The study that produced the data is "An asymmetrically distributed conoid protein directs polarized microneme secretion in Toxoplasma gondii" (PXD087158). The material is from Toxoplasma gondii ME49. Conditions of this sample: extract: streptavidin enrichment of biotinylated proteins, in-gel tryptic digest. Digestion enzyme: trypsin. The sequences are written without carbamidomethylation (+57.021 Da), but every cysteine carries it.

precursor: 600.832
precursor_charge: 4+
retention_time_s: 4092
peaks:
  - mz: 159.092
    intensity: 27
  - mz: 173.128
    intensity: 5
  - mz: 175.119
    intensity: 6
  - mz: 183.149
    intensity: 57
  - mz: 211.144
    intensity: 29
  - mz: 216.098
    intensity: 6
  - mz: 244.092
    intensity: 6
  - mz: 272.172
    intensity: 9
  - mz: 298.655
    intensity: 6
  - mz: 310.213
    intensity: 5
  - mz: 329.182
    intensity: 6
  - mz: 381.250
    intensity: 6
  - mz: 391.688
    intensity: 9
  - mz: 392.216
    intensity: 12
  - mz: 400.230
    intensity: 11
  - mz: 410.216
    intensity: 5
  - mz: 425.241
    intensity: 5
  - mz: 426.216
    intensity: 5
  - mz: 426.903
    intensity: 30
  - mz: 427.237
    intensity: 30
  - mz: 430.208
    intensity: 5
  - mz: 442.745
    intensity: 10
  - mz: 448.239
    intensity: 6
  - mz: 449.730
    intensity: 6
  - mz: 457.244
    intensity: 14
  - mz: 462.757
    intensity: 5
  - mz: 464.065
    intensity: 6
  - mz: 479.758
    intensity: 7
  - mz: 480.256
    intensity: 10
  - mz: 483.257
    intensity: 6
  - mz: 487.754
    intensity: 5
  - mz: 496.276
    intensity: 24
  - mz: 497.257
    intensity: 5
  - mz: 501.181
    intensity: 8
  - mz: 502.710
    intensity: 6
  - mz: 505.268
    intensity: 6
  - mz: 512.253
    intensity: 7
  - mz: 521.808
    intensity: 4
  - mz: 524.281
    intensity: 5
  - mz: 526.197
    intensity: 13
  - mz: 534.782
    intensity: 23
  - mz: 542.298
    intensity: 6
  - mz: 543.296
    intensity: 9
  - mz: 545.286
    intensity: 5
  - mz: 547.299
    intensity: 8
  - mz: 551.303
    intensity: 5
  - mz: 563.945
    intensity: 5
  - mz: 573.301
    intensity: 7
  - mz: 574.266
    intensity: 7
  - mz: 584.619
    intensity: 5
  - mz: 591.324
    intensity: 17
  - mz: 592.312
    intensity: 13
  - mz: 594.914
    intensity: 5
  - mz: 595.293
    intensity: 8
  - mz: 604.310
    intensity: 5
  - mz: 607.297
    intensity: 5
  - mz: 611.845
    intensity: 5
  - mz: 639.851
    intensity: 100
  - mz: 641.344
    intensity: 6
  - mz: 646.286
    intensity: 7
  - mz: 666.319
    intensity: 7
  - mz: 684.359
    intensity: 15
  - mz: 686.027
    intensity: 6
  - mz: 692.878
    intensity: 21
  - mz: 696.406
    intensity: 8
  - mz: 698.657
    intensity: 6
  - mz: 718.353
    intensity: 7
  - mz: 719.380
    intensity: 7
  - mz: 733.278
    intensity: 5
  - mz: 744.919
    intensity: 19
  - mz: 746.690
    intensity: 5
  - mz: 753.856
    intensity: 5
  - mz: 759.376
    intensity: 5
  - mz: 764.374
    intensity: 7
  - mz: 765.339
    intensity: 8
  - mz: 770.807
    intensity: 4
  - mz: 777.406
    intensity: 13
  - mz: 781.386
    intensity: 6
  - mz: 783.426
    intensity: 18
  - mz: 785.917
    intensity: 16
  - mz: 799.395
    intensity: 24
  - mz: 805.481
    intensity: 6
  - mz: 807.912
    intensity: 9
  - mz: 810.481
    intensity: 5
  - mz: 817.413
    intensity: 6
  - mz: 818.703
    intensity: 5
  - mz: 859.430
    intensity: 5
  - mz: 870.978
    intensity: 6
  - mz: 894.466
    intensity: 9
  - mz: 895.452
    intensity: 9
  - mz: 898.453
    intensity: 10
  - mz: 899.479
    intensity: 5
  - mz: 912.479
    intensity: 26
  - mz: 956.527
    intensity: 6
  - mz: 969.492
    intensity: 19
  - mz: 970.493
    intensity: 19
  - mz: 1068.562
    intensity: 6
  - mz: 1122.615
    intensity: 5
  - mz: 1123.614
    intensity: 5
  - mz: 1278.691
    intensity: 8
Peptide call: EKLDQANLPIPLVADVHFQPR (very high)
PTMs: none
Calculated monoisotopic mass: 2399.2961 Da
Taxon: Toxoplasma gondii
Residues the ladder does not order: E1-N7
Fragment matches:
y1+: 175.119
int LP-CO: 183.149
int LP: 211.144
int DQ-CO: 216.098
int DQ: 244.092
y2+: 272.172
b5-H2O++: 298.655
int PLV: 310.213
int PLVA: 381.250
b7-NH3++: 391.688
y6++: 392.216
y3+: 400.230
y11+++: 426.903
y11+++ iso1: 427.237
y7++: 449.730
int PLVAD: 496.276
b9++: 505.268
y9++: 534.782
y4+: 547.299
y10++: 591.324
y11++: 639.851
y5+: 684.359
y13++: 744.919
b7-H2O+: 781.386
y6+: 783.426
b7+: 799.395
b8-H2O+: 894.466
b8-NH3+: 895.452
y7+: 898.453
b8+: 912.479
y8+: 969.492
y8+ iso1: 970.493
y9+: 1068.562
b10+: 1122.615
b10+ iso1: 1123.614
y11+: 1278.691